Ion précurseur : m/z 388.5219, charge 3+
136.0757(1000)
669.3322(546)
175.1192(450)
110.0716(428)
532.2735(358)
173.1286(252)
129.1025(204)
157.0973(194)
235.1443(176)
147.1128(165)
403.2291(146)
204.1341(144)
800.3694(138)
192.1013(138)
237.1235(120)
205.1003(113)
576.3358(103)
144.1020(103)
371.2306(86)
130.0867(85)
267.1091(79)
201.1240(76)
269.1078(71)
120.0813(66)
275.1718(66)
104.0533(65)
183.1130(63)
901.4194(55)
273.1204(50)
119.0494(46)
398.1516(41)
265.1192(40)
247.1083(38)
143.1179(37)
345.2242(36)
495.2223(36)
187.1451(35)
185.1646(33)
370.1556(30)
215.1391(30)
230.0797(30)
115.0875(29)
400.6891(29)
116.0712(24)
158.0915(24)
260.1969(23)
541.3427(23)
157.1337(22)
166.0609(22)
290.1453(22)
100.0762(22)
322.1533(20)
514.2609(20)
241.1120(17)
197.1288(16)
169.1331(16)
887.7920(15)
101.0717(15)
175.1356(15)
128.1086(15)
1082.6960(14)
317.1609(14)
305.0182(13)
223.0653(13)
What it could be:
#1 VYTMHEIDR	99%
Molecular formula: C50H78N14O16S
Backbone bonds with an ion: 7 of 8
Protein: Arginase (rocF, P39138)
Organism: Bacillus subtilis
Neutral mass: 1162.544 Da
Residues whose order the peaks leave open: V1-Y2
Marked peaks: 104.0533 is imm(M), 110.0716 is imm(H), 136.0757 is imm(Y), 158.0915 is y1-NH3, 175.1192 is y1, 235.1443 is a2, 237.1235 is internal YT-CO, 241.1120 is internal MH-CO, 247.1083 is internal YT-H2O, 265.1192 is internal YT, 267.1091 is internal HE, 269.1078 is internal MH, 273.1204 is y2-NH3, 290.1453 is y2, 370.1556 is internal TMH, 398.1516 is internal MHE, 400.6891 is y6^2, 403.2291 is y3, 495.2223 is b4, 514.2609 is y4-H2O, 532.2735 is y4, 669.3322 is y5, 800.3694 is y6, 901.4194 is y7

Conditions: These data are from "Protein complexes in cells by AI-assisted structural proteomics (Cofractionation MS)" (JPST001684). The origin of the sample is Bacillus subtilis subsp. subtilis str. 168. Conditions of this sample: strain: 168. Proteins were subjected to digestion with trypsin. Run on Q Exactive.